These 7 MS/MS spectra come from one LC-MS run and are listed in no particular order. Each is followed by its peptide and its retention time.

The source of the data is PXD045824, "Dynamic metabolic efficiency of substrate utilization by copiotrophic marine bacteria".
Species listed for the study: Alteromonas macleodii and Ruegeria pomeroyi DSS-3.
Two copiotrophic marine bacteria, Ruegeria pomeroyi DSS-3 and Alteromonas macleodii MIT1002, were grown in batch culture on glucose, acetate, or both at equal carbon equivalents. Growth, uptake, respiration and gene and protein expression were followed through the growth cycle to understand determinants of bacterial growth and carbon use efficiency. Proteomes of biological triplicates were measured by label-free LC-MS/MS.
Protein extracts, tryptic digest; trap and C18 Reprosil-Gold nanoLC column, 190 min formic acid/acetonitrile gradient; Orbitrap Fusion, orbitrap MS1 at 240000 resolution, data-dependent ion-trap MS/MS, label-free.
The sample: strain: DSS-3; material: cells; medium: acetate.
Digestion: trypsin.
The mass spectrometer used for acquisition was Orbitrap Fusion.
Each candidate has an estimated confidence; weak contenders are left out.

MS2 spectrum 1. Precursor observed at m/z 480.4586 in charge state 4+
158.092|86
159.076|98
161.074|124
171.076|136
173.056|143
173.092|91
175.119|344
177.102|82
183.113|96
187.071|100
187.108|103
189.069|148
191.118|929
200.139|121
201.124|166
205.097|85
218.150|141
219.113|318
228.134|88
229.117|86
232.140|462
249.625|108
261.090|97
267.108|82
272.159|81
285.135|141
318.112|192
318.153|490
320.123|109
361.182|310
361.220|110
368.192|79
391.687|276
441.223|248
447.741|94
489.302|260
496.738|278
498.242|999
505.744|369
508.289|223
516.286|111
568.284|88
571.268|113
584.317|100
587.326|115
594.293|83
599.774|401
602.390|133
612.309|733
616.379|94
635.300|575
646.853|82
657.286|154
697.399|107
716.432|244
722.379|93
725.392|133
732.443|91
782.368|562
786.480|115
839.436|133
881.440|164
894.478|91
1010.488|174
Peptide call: AFGDNTDGMEVFHHEGR 99%
Fragment ions: 498.242: y4; 191.118: a2; 635.300: y5; 782.368: y6; 318.153: y5++; 232.140: y2; 599.774: y10++; 505.744: y8++; 175.119: y1; 219.113: b2; 361.182: y3; 496.738: y8-H2O++; 391.687: y6++; 441.223: y7++; 318.112: GME internal; 1010.488: y8; 201.124: EV-CO internal; 881.440: y7; 657.286: y11++; 189.069: GM internal; 173.056: GD internal; 285.135: FH internal; 161.074: GM-CO internal; 571.268: y9++; 320.123: FGD internal; 249.625: y4++; 187.071: EG internal; 159.076: EG-CO internal; 261.090: ME internal; 229.117: EV internal; 158.092: y1-NH3; 205.097: FG internal; 267.108: HE internal; 177.102: FG-CO internal
Probable co-eluting peptide: ARPETGINLSAIAK/3 at m/z 480.94, with 218.150: y2; 489.302: y5; 602.390: y6; 612.309: b6; 716.432: y7; 725.392: b7; 839.436: b8
Recorded at 73.5 min

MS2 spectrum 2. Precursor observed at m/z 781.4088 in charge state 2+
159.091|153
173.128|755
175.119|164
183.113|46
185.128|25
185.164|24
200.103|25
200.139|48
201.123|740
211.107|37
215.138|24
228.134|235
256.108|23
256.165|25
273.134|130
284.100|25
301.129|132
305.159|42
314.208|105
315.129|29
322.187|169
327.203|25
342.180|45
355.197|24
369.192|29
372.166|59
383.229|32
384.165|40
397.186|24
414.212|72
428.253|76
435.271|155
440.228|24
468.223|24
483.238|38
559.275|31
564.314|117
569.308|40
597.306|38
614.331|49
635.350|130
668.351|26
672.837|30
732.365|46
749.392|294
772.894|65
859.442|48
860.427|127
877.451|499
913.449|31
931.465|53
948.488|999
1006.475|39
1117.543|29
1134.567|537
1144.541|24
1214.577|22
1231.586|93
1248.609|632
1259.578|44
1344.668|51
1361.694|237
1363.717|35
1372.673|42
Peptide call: TVINWAQNAEIFR 99%
Fragment ions: 948.488: y8; 173.128: a2; 201.123: b2; 1248.609: y10; 1134.567: y9; 877.451: y7; 749.392: y6; 1361.694: y11; 228.134: IN internal; 322.187: y2; 175.119: y1; 435.271: y3; 159.091: imm. W; 301.129: NW internal; 635.350: y5; 273.134: NW-CO internal; 860.427: y7-NH3; 564.314: y4; 314.208: b3; 1231.586: y10-NH3; 428.253: b4; 414.212: INW internal; 772.894: precursor-NH3++; 372.166: NWA internal; 931.465: y8-NH3; 1344.668: y11-NH3; 614.331: b5; 200.139: IN-CO internal; 859.442: y7-H2O; 732.365: y6-NH3; 183.113: b2-H2O; 305.159: y2-NH3; 597.306: b5-NH3; 559.275: y9-NH3++; 672.837: y11-NH3++; 1117.543: y9-NH3; 315.129: NAE internal; 200.103: AQ internal; 327.203: VIN internal
Recorded at 111.7 min

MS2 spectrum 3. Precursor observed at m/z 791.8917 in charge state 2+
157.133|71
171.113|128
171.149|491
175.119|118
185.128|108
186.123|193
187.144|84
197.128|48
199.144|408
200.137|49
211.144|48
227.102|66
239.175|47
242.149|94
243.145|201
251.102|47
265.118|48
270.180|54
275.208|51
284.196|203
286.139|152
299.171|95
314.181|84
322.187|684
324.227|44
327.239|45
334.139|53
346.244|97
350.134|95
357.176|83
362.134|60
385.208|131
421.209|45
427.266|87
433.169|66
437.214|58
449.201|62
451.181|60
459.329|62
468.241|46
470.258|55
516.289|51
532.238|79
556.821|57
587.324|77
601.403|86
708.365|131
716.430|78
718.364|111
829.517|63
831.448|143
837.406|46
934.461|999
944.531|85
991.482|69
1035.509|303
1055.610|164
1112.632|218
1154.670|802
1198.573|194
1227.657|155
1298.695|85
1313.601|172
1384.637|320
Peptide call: VVADYTPETAVDFR 99%
Fragment ions: 934.461: y8; 322.187: y2; 171.149: a2; 199.144: b2; 1384.637: y12; 1035.509: y9; 1198.573: y10; 1313.601: y11; 286.139: VAD internal; 385.208: b4; 708.365: y6; 171.113: VA internal; 175.119: y1; 350.134: ADY internal; 227.102: PE internal; 449.201: VADY internal; 451.181: ADYT internal; 437.214: y3; 270.180: b3; 265.118: YT internal; 837.406: y7
Probable co-eluting peptide: LAGGKPLLLMAGGQVR/2 at m/z 790.97, with 185.128: b2; 242.149: b3; 299.171: b4; 427.266: b5; 516.289: y5; 587.324: y6; 718.364: y7; 831.448: y8; 944.531: y9; 1154.670: y11
Recorded at 86.0 min

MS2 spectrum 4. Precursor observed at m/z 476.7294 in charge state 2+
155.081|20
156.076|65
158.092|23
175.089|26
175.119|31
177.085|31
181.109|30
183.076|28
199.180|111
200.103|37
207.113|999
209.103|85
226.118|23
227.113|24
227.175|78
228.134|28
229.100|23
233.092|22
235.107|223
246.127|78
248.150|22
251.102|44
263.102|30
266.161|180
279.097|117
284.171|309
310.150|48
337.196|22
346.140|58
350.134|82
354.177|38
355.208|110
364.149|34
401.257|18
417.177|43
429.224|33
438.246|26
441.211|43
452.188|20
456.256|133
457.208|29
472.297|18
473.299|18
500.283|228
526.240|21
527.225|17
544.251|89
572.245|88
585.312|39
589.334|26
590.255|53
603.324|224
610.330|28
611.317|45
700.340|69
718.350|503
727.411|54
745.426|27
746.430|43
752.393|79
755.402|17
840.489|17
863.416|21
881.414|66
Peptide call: AYDFTAHK 99%
Fragment ions: 207.113: a2; 718.350: y6; 284.171: y2; 603.324: y5; 235.107: b2; 266.161: y2-H2O; 456.256: y4; 279.097: YD internal; 355.208: y3; 209.103: AH internal; 350.134: b3; 700.340: y6-H2O; 881.414: y7; 346.140: DFT-H2O internal; 310.150: TAH internal; 251.102: YD-CO internal; 441.211: y7++; 585.312: y5-H2O; 364.149: DFT internal; 181.109: AH-CO internal; 263.102: DF internal; 438.246: y4-H2O; 337.196: y3-H2O
Recorded at 43.7 min

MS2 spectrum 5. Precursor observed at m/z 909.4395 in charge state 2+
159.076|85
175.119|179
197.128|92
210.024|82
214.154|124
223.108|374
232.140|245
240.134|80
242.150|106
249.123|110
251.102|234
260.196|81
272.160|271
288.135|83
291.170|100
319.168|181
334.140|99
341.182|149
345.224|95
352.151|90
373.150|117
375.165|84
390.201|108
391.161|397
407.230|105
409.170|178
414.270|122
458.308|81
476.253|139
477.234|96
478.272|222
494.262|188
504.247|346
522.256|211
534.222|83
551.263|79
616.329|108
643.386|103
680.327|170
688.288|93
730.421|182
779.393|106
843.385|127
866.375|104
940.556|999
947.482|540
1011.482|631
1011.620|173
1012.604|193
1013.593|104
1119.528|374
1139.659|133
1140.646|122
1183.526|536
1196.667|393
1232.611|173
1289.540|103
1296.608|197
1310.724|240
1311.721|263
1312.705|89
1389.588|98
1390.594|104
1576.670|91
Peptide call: SYTGLIGDPAYSDAM[+15.9949]IK 90%
Fragment ions: 1011.482: y9; 947.482: y9-CH4SO; 1183.526: y11; 391.161: b4-H2O; 1119.528: y11-CH4SO; 223.108: a2; 504.247: b5-H2O; 272.160: TGL internal; 251.102: b2; 478.272: y4; 522.256: b5; 1296.608: y12; 494.262: a5; 409.170: b4; 1232.611: y12-CH4SO; 680.327: y6; 843.385: y7; 414.270: y4-CH4SO; 616.329: y6-CH4SO; 390.201: y3-NH3; 779.393: y7-CH4SO; 407.230: y3; 334.140: b3-H2O; 352.151: b3; 534.222: PAYSD internal; 260.196: y2
Probable co-eluting peptide: FTGSLNGQAPISGQLIGR/2 at m/z 908.49, with 175.119: y1; 232.140: y2; 249.123: b2; 345.224: y3; 458.308: y4; 643.386: y6; 730.421: y7; 940.556: y9; 1196.667: y12
Recorded at 90.0 min

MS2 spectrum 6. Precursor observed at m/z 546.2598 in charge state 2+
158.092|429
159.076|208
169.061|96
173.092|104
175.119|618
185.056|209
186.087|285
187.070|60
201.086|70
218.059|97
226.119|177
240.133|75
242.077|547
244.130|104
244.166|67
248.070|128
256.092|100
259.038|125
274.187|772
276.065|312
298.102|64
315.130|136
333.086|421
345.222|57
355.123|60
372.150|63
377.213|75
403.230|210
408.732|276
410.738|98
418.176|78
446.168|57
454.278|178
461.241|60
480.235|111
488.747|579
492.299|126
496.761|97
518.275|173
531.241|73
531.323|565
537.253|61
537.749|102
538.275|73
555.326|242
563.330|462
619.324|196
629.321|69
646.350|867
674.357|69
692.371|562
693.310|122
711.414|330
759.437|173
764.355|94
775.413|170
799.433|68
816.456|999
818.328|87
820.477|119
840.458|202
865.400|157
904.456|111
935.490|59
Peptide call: DC[+57.0215]GIDKEVR 99%
Fragment ions: 816.456: y7; 646.350: y5; 274.187: y2; 175.119: y1; 488.747: y8++; 531.323: y4; 158.092: y1-NH3; 333.086: b3; 276.065: b2; 408.732: y7++; 403.230: y3; 759.437: y6; 248.070: a2; 480.235: y8-NH3++; 244.130: DK internal; 537.749: precursor-NH3++; 218.059: C[+57.0215]G internal; 818.328: b7; 418.176: a4; 629.321: y5-NH3; 799.433: y7-NH3; 537.253: precursor-H2O++; 446.168: b4
Probable co-eluting peptide: NAEGVTPVM[+15.9949]R/2 at m/z 545.27, with 186.087: b2; 315.130: b3; 372.150: b4; 518.275: y4; 619.324: y5; 775.413: y7; 904.456: y8
Recorded at 38.3 min

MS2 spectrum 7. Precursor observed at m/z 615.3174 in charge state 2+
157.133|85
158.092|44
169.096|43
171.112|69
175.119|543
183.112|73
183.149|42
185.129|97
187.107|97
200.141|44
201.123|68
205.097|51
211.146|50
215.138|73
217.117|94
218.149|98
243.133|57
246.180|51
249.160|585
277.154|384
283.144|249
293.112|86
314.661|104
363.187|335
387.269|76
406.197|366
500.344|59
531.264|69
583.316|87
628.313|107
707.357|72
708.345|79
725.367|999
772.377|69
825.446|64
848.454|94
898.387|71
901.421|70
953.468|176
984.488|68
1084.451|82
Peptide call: IYEVPPGGQGGR 99%
Fragment ions: 725.367: y8; 249.160: a2; 175.119: y1; 277.154: b2; 406.197: b3; 363.187: y8++; 628.313: y7; 314.661: y7++; 293.112: YE internal; 708.345: y8-NH3; 531.264: y6; 158.092: y1-NH3
Recorded at 50.5 min